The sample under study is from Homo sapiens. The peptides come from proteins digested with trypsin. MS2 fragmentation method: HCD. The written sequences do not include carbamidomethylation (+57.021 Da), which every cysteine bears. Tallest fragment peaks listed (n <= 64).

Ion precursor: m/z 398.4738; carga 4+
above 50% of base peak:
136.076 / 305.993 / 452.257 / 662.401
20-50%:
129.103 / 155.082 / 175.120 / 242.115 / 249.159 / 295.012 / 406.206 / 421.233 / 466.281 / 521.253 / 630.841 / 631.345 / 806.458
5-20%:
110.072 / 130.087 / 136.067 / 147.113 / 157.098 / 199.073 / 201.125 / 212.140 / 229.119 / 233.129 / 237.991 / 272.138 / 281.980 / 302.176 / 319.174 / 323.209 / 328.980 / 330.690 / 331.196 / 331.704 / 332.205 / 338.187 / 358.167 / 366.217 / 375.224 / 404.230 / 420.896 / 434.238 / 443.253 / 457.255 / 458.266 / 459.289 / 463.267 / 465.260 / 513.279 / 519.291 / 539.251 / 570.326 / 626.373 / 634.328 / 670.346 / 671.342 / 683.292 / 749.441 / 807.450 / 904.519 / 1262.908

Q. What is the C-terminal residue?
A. Arginine, symbol R.

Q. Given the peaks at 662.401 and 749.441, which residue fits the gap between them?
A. Gap 87.040: serine (S), residue mass 87.032.

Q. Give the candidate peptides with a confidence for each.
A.
- TTKPPYPGSPVKYR | 0.99

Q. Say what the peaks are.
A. Y immonium = 136.076 | internal-PG = 155.082 | b3-H2O++ = 157.098 | y1 = 175.120 | internal-PGS = 242.115 | internal-KPP = 323.209 | b3 = 331.196 | y5++ = 331.704 | y2 = 338.187 | y6-H2O++ = 366.217 | y6++ = 375.224 | y11+++ = 420.896 | y11+++ isotope = 421.233 | y8-H2O++ = 443.253 | y8++ = 452.257 | y3 = 466.281 | y11++ = 630.841 | y11++ isotope = 631.345 | y5 = 662.401 | b6-H2O = 670.346 | b6-NH3 = 671.342 | y6 = 749.441 | y7 = 806.458

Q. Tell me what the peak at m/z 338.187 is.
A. m/z 338.187 corresponds to y2, i.e. the last 2 residues (YR), charge 1+.

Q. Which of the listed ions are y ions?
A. y1, y2, y3, y5, y6, y7, y8 and y11.